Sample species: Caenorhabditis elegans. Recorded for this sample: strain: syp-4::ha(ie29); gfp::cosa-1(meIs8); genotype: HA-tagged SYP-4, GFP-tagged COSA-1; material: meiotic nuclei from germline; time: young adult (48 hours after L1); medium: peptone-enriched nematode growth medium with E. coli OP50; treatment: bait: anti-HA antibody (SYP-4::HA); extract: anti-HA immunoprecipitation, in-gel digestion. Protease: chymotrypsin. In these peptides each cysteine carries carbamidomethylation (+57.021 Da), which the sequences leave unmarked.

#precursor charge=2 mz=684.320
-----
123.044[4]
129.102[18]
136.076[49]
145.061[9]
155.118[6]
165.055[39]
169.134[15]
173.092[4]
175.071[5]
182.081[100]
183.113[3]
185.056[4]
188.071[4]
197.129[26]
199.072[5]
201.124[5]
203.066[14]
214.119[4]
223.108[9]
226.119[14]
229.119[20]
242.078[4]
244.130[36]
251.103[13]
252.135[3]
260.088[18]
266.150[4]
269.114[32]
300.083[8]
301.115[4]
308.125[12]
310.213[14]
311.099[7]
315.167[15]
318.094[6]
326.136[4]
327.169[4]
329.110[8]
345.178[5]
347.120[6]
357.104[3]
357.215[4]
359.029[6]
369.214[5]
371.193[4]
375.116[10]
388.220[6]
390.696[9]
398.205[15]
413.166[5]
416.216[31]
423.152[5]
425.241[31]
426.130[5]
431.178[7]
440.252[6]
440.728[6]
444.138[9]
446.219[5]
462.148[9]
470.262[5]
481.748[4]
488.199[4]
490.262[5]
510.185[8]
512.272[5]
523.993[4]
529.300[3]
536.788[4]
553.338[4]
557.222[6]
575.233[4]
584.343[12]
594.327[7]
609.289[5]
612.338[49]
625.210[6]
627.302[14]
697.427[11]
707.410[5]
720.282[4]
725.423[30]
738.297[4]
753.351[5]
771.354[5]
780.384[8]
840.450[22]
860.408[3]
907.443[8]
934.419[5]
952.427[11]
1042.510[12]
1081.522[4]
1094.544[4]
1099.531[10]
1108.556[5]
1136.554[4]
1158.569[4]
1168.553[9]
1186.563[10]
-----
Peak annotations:
182.081	y(1) +Y
269.114	y(2) +S
326.136	y(3) +G
952.427	y(9)
244.130	b(2) +KD
345.178	b(3) +T
416.216	b(4) +A
612.338	b(6) +PV
725.423	b(7) +L
840.450	b(8) +D
1042.510	b(10) +SD
1099.531	b(11) +G
1186.563	b(12) +S
251.103	y(2)-H2O
308.125	y(3)-H2O
423.152	y(4)-H2O
510.185	y(5)-H2O
625.210	y(6)-H2O
738.297	y(7)-H2O
934.419	y(9)-H2O
226.119	b(2)-H2O
327.169	b(3)-H2O
398.205	b(4)-H2O
594.327	b(6)-H2O
707.410	b(7)-H2O
1081.522	b(11)-H2O
1168.553	b(12)-H2O
388.220	a(4)
584.343	a(6)
697.427	a(7)
1158.569	a(12)
145.061	int GS
169.134	int PV-CO
173.092	int TA
175.071	int DS-CO
185.056	int DS-H2O
197.129	int PV
201.124	int LD-CO
203.066	int DS
229.119	int LD
242.078	int SDG-H2O
260.088	int SDG
300.083	int DSD-H2O
310.213	int PVL
318.094	int DSD
347.120	int SDGS
369.214	int TAPV
375.116	int DSDG
425.241	int PVLD
431.178	int LDSD
512.272	int PVLDS
627.302	int PVLDSD
136.076	Imm-Y
What it could be:
- KDTAPVLDSDGSY - 99%
PTMs: none
Theoretical neutral mass: 1366.6252 Da
Share of listed intensity explained: 72%
Cleavages seen: 9 of 12
Neutral mass: 1366.625 Da